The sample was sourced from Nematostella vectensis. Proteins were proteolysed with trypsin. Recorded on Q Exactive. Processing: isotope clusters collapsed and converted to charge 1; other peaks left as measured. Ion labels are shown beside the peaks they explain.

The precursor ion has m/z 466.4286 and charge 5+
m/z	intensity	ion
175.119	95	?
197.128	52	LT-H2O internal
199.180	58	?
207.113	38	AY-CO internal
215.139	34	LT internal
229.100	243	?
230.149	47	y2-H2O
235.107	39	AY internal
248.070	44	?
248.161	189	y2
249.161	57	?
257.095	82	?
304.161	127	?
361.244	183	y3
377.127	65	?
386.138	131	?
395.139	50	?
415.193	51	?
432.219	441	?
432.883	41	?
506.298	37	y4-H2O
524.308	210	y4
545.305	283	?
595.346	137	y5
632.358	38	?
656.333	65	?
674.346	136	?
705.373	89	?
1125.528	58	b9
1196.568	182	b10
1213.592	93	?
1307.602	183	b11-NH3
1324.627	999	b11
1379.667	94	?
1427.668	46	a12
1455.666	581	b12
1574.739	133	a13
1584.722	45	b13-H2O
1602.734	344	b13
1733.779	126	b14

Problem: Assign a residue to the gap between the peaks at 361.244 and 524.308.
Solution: Here the gap is 163.064, a match for tyrosine (Y) with its residue mass of 163.063.

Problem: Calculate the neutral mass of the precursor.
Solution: A neutral mass of 2327.107 Da follows from (m/z − 1.00728) × 5.

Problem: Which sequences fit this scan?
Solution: KASKEEWEHAQMFMAYLTK (99%)

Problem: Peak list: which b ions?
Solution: b9, b10, b11, b12, b13 and b14.

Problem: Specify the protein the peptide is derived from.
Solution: Ferritin (NEMVEDRAFT_v1g123261, A7SM22), residues 45 to 63.